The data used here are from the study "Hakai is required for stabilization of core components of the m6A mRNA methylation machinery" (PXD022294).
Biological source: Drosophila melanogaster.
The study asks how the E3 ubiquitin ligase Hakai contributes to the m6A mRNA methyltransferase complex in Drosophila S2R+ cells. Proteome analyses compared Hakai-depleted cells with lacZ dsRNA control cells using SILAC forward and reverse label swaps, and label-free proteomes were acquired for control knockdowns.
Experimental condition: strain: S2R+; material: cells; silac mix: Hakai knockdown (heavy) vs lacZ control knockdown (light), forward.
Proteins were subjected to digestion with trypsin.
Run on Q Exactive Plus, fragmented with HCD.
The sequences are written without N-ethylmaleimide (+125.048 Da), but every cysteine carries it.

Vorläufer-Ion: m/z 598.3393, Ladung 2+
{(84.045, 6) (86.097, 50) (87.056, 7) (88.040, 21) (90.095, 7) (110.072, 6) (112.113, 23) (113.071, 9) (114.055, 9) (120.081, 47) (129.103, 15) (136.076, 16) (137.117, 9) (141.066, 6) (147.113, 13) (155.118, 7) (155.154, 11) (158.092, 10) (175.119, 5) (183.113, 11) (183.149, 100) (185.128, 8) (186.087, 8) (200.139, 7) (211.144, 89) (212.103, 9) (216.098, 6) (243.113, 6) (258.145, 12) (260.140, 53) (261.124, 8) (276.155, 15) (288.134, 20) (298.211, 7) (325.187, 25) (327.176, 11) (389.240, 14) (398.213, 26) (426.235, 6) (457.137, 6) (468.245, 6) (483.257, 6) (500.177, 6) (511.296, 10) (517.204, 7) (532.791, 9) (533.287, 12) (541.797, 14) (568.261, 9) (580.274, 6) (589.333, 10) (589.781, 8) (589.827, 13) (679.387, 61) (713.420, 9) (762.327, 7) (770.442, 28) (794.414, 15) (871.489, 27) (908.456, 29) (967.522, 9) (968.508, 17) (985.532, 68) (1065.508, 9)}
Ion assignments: 183.149: a_2; 211.144: b_2; 985.532: y_9; 86.097: immonium L/I; 770.442: y_7; 871.489: y_8; 325.187: b_3; 112.113: a_1; 968.508: y_9-NH3; 129.103: y_1-H2O; 276.155: y_2; 389.240: y_3; 589.827: precursor-NH3(2+); 147.113: y_1; 258.145: y_2-H2O; 589.333: precursor-H2O(2+); 158.092: int AN-CO; 967.522: y_9-H2O; 212.103: int NP; 713.420: y_6; 186.087: int AN; 87.056: immonium N; 84.045: immonium E-H2O; 426.235: b_4; 580.274: b_6-NH3; 483.257: b_5; 216.098: int NT
Sequence: [+26.0157]-LANTGNPIIEK
Posterior probability: 0.50
Could also be: another sequence or form, probability 0.50
Precursor neutral mass: 1194.664 Da